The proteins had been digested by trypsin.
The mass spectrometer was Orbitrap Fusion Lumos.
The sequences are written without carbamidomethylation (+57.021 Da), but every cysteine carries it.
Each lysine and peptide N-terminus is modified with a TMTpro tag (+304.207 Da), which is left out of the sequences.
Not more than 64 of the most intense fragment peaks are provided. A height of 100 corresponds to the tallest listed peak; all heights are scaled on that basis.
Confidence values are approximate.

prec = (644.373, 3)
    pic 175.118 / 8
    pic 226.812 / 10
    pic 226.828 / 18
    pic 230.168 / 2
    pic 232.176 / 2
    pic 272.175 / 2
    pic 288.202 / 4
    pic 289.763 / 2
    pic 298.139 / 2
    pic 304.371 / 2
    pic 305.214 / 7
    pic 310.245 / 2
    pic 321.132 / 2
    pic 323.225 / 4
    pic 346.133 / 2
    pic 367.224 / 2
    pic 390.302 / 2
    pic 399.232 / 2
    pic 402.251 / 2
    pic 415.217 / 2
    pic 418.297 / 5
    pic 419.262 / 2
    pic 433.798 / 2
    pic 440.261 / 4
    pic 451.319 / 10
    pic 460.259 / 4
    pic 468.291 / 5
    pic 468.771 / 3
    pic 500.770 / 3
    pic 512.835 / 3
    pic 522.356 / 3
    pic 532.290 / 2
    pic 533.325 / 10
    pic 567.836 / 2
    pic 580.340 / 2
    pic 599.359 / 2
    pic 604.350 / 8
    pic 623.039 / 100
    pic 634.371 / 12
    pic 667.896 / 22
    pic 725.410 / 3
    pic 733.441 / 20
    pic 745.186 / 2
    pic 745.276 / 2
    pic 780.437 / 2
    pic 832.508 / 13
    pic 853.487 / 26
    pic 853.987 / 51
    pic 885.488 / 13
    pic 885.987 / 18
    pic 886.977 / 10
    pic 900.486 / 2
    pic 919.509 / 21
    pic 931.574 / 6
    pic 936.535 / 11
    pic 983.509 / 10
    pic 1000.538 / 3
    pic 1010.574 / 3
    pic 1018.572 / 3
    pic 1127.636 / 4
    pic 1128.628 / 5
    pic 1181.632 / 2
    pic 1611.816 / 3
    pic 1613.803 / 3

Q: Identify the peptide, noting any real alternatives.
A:
1) LDTVVVPTNRPM[Oxidation]IR - 99%

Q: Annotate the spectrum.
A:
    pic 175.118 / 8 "y1"
    pic 226.812 / 10 "n/a"
    pic 226.828 / 18 "n/a"
    pic 230.168 / 2 "n/a"
    pic 232.176 / 2 "n/a"
    pic 272.175 / 2 "n/a"
    pic 288.202 / 4 "y2"
    pic 289.763 / 2 "n/a"
    pic 298.139 / 2 "n/a"
    pic 304.371 / 2 "n/a"
    pic 305.214 / 7 "whole tag"
    pic 310.245 / 2 "n/a"
    pic 321.132 / 2 "n/a"
    pic 323.225 / 4 "n/a"
    pic 346.133 / 2 "n/a"
    pic 367.224 / 2 "n/a"
    pic 390.302 / 2 "a1"
    pic 399.232 / 2 "n/a"
    pic 402.251 / 2 "n/a"
    pic 415.217 / 2 "int. DTVV"
    pic 418.297 / 5 "b1"
    pic 419.262 / 2 "n/a"
    pic 433.798 / 2 "n/a"
    pic 440.261 / 4 "n/a"
    pic 451.319 / 10 "n/a"
    pic 460.259 / 4 "n/a"
    pic 468.291 / 5 "y4-CH4SO"
    pic 468.771 / 3 "y8-CH4SO²⁺"
    pic 500.770 / 3 "y8²⁺"
    pic 512.835 / 3 "n/a"
    pic 522.356 / 3 "n/a"
    pic 532.290 / 2 "y4"
    pic 533.325 / 10 "b2"
    pic 567.836 / 2 "n/a"
    pic 580.340 / 2 "n/a"
    pic 599.359 / 2 "n/a"
    pic 604.350 / 8 "n/a"
    pic 623.039 / 100 "precursor-CH4SO³⁺"
    pic 634.371 / 12 "b3"
    pic 667.896 / 22 "n/a"
    pic 725.410 / 3 "n/a"
    pic 733.441 / 20 "b4"
    pic 745.186 / 2 "n/a"
    pic 745.276 / 2 "n/a"
    pic 780.437 / 2 "n/a"
    pic 832.508 / 13 "b5"
    pic 853.487 / 26 "n/a"
    pic 853.987 / 51 "n/a"
    pic 885.488 / 13 "n/a"
    pic 885.987 / 18 "n/a"
    pic 886.977 / 10 "n/a"
    pic 900.486 / 2 "n/a"
    pic 919.509 / 21 "n/a"
    pic 931.574 / 6 "b6"
    pic 936.535 / 11 "y8-CH4SO"
    pic 983.509 / 10 "y8-NH3"
    pic 1000.538 / 3 "y8"
    pic 1010.574 / 3 "n/a"
    pic 1018.572 / 3 "n/a"
    pic 1127.636 / 4 "n/a"
    pic 1128.628 / 5 "n/a"
    pic 1181.632 / 2 "n/a"
    pic 1611.816 / 3 "n/a"
    pic 1613.803 / 3 "n/a"

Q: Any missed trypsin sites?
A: None were missed.